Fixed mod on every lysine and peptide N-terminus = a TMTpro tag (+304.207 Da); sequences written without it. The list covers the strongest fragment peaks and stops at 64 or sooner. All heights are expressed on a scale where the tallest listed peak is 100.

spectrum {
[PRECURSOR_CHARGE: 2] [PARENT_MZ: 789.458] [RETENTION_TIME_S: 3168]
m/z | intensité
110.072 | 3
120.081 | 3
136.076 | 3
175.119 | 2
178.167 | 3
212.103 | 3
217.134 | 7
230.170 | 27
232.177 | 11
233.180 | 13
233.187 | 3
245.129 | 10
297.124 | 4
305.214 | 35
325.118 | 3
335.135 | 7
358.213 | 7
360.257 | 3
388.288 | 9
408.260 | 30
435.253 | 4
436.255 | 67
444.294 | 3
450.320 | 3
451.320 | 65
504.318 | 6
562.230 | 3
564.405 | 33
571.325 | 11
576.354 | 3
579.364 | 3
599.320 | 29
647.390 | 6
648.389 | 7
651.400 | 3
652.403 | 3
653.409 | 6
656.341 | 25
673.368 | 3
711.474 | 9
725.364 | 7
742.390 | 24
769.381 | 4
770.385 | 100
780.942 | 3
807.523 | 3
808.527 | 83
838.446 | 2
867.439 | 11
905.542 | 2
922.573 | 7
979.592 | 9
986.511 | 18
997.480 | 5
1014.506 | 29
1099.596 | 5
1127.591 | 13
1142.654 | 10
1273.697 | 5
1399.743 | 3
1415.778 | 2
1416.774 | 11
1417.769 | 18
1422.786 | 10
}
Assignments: immonium F 120.081 | immonium Y 136.076 | internal-NP 212.103 | internal-PF-CO 217.134 | internal-PF 245.129 | cleaved tag 305.214 | internal-YGN 335.135 | internal-PFL 358.213 | a1 408.260 | b1 436.255 | y1 451.320 | y2 564.405 | a2 571.325 | b2 599.320 | b3 656.341 | y3 711.474 | a4 742.390 | b4 770.385 | precursor-NH3^2+ 780.942 | y4 808.527 | b5 867.439 | y5-NH3 905.542 | y5 922.573 | y6 979.592 | a6 986.511 | b6-NH3 997.480 | b6 1014.506 | a7 1099.596 | b7 1127.591 | y7 1142.654
Candidate: MYGNPFLK
Conf.: secure
Also possible: n/a
Modified residues: only the fixed ones | Calculated mass: 1576.8933 Da | Protein match: ATP-binding cassette sub-family A member 6 (Abca6, Q8K441) | Position in protein: 142-149 | Observed mass: 1576.901 Da | Residues the ladder does not order: none

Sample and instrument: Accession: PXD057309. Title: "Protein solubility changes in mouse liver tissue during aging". Taxon: Mus musculus. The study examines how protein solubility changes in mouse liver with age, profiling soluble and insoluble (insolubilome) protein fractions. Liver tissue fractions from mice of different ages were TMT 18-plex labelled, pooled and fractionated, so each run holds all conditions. Conditions of this sample: run type: fraction series; material: liver; fraction: 15. Peptides were generated by digestion with trypsin. Mass spectrometer: Orbitrap Exploris 480. Fragmentation method: HCD.